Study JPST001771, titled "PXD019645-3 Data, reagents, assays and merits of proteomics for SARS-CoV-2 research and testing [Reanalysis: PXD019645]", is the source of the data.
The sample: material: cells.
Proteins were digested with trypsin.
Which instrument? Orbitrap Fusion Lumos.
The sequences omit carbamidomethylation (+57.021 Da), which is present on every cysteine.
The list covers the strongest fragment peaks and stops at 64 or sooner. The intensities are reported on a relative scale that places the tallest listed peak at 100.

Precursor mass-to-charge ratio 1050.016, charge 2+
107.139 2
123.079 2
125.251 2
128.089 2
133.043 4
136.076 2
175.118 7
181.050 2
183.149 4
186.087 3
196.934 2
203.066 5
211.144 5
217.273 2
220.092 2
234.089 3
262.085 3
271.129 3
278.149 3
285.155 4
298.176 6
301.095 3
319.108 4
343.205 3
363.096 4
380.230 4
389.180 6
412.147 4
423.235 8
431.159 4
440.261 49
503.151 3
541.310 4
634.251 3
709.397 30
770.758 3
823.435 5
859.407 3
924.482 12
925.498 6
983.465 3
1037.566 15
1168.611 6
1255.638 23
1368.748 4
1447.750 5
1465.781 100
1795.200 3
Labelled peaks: y1 (175.118), y3 (343.205), y4 (440.261), y5 (541.310), y7 (709.397), y8 (823.435), y9 (924.482), y10 (1037.566), y11 (1168.611), y12 (1255.638), y13 (1368.748), y14 (1465.781), b2 (203.066), b3 (363.096), b6 (634.251), y4-17 (423.235), y14-18 (1447.750), b5-18 (503.151), internal-LP-28 (183.149), internal-LP (211.144), internal-CT-28 (234.089), internal-CT (262.085), internal-PLS (298.176), internal-CTG-18 (301.095), internal-CTG (319.108), imm C(cam) (133.043)
Top hit: SDCTGLPLSMLTNPATPPAR
Confidence: secure
PTMs: only the fixed ones
Formula: C88H147N25O30S2
Matched intensity: 83%